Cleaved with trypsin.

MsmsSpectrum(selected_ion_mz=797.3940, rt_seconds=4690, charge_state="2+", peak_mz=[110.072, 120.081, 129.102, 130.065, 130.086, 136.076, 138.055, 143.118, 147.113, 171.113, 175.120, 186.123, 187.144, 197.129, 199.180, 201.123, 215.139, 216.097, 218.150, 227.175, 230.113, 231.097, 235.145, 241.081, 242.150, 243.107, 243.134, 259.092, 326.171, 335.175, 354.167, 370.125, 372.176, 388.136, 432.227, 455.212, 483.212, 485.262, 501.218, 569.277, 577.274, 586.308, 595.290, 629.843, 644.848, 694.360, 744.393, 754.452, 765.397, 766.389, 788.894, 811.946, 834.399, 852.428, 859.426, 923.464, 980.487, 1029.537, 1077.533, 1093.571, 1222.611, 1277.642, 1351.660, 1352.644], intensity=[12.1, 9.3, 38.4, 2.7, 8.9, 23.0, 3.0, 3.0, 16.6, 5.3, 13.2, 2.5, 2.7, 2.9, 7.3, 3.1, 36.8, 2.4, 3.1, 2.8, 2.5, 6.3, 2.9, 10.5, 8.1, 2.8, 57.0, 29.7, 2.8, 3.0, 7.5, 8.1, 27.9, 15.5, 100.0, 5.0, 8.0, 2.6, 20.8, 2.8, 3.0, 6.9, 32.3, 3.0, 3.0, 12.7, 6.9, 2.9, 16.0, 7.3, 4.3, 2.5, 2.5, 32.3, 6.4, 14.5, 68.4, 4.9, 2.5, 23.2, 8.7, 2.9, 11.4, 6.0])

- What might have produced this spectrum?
  IEEELGASAVYPGMK (high)

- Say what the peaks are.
  147.113 = y1 +K, 335.175 = y3 +GM, 432.227 = y4 +P, 595.290 = y5 +Y, 694.360 = y6 +V, 765.397 = y7 +A, 852.428 = y8 +S, 923.464 = y9 +A, 980.487 = y10 +G, 1093.571 = y11 +L, 1222.611 = y12 +E, 1351.660 = y13 +E, 243.134 = b2 +IE, 372.176 = b3 +E, 501.218 = b4 +E, 129.102 = y1-H2O, 130.086 = y1-NH3, 354.167 = b3-H2O, 483.212 = b4-H2O, 215.139 = a2, 143.118 = internal-LG-CO, 171.113 = internal-LG, 216.097 = internal-GAS, 230.113 = internal-ASA, 231.097 = internal-EE-CO, 241.081 = internal-EE-H2O, 242.150 = internal-LGA, 259.092 = internal-EE, 370.125 = internal-EEE-H2O, 388.136 = internal-EEE, 136.076 = Y immonium

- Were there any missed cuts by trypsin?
  Count: 0.

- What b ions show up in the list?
  b2, b3 and b4.

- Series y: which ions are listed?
  y1, y3, y4, y5, y6, y7, y8, y9, y10, y11, y12 and y13.

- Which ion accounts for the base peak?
  Assignment for m/z 432.227: y4, i.e. the last 4 residues (PGMK), charge 1+.